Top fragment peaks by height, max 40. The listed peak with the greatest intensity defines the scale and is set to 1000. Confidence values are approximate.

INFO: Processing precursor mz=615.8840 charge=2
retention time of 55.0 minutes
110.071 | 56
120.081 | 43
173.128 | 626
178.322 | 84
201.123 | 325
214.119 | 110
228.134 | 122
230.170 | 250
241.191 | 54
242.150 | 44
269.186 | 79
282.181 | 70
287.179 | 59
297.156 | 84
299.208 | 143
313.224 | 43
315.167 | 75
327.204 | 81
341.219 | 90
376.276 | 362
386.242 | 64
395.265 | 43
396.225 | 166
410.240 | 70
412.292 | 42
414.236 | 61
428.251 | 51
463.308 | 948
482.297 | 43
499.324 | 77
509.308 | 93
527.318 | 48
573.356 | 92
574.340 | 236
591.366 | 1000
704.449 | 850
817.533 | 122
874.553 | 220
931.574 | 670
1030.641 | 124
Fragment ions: 376.276 y1, 463.308 y2, 591.366 y3, 704.449 y4, 817.533 y5, 874.553 y6, 931.574 y7, 1030.641 y8, 201.123 b2, 414.236 b5, 527.318 b6, 573.356 y3-18, 574.340 y3-17, 282.181 b3-18, 396.225 b5-18, 509.308 b6-18, 173.128 a2, 386.242 a5, 499.324 a6, 214.119 internal-VGG, 228.134 internal-GGL, 242.150 internal-LQ, 327.204 internal-LVGG, 341.219 internal-GGLL, 230.170 intact tag
Ranking:
- SLVGGLLQSK(tmt), probability 99%
PTMs: a TMT 6/10/11-plex tag on K10 | Monoisotopic mass: 1229.7546 Da | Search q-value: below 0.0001 | Taxon: Homo sapiens | Observed mass: 1229.753 Da

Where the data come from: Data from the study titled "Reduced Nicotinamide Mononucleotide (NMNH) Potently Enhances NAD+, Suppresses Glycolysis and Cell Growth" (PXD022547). Source species: Homo sapiens. Experimental condition: material: cultured cells. For digestion, trypsin was used. Instrument used: Orbitrap Fusion Lumos. Fragmentation used: HCD.